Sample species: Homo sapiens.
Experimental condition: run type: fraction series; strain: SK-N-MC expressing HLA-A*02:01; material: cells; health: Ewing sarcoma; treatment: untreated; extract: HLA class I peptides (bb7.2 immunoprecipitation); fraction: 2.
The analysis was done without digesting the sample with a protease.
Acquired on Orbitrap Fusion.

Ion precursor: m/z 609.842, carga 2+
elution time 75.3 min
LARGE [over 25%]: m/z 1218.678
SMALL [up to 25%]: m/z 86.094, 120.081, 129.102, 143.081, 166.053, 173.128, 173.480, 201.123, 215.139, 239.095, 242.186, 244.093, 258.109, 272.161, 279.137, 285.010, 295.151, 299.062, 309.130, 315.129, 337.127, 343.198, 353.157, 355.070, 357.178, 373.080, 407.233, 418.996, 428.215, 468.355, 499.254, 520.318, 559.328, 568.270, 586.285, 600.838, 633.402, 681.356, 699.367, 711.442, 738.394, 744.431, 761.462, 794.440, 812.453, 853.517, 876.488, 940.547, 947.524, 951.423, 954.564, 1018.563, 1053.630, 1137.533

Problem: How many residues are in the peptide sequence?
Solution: Residue count: 11.

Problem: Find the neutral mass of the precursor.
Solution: Mass (neutral) 1217.669 Da, computed as (m/z − 1.00728) × 2.

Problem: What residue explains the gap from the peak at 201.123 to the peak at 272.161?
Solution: Subtraction gives 71.038, which matches the residue mass of alanine (A) (71.037).

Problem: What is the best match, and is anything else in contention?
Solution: SLAADQLLKLM[Oxidation], 99%

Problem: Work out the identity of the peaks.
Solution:
166.053  y1 +M[Oxidation]
279.137  y2 +L
407.233  y3 +K
520.318  y4 +L
633.402  y5 +L
761.462  y6 +Q
876.488  y7 +D
947.524  y8 +A
1018.563  y9 +A
201.123  b2 +SL
272.161  b3 +A
343.198  b4 +A
586.285  b6 +DQ
699.367  b7 +L
812.453  b8 +L
940.547  b9 +K
1053.630  b10 +L
215.139  y2-CH4SO
744.431  y6-NH3
954.564  y9-CH4SO
568.270  b6-H2O
681.356  b7-H2O
794.440  b8-H2O
173.128  a2
600.838  parent-H2O²⁺
1218.678  parent
143.081  AA internal
242.186  LK internal
244.093  DQ internal
258.109  AAD internal
315.129  ADQ internal
357.178  DQL internal
428.215  ADQL internal
468.355  LLKL internal

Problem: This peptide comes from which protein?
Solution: Serine/arginine-rich splicing factor 11 (SRSF11, Q05519), residues 181 to 191.

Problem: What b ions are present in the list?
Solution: b2, b3, b4, b6, b7, b8, b9 and b10.

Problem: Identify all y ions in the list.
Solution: y1, y2, y3, y4, y5, y6, y7, y8 and y9.